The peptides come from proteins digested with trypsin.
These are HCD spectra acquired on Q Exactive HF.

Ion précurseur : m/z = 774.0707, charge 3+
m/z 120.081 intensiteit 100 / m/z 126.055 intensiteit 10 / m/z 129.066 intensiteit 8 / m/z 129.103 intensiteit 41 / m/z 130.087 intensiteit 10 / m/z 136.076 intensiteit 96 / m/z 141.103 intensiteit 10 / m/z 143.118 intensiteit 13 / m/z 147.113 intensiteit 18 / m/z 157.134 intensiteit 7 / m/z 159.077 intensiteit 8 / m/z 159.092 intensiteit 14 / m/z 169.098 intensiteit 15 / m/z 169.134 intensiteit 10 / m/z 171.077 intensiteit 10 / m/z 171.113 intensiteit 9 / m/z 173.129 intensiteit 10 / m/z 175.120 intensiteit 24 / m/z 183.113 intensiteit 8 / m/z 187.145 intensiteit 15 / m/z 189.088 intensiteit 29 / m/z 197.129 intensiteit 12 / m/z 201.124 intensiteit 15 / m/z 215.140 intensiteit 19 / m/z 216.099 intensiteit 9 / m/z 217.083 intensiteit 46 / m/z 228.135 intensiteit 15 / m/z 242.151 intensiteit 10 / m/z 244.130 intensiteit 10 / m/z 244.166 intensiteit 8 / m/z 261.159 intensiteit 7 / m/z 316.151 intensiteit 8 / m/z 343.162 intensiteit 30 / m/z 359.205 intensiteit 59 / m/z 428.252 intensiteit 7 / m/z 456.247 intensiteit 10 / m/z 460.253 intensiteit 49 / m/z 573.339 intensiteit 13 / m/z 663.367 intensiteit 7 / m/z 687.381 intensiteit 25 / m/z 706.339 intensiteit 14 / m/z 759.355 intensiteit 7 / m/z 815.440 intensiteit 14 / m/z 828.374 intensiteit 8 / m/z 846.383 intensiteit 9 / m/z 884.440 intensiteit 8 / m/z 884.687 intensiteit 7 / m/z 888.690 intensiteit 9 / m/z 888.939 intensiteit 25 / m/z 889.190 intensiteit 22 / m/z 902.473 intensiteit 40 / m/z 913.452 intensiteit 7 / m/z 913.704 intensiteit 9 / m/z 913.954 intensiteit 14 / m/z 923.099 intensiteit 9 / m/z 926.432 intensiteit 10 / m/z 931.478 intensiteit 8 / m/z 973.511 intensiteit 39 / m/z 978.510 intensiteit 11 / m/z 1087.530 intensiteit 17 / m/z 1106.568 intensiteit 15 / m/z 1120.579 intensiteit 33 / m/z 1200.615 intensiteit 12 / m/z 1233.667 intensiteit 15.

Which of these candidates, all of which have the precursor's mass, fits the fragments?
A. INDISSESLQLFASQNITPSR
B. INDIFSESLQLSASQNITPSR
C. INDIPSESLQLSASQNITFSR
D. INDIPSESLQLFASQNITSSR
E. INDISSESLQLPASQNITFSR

The answer is A. Matching the b and y ions to the spectrum gives 17 for A, 11 for B, 5 for C, 5 for D and 10 for E.

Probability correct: 99%
Interpreted peaks: imm F = 120.081; AS internal = 159.077; IS-CO internal = 173.129; y(1) = 175.120; IS-H2O internal = 183.113; IT-CO internal = 187.145; SE-CO internal = 189.088; IT-H2O internal = 197.129; IS internal = 201.124; IT internal = 215.140; SQ internal = 216.099; SE internal = 217.083; b(2) = 228.135; LQ internal = 242.151; LF internal = 261.159; DIS internal = 316.151; b(3) = 343.162; y(3) = 359.205; a(4) = 428.252; b(4) = 456.247; y(4) = 460.253; y(5) = 573.339; y(6) = 687.381; b(7) = 759.355; y(7) = 815.440; b(8)-H2O = 828.374; b(8) = 846.383; y(8) = 902.473; y(9) = 973.511; b(10) = 1087.530; y(10) = 1120.579; b(11) = 1200.615; y(11) = 1233.667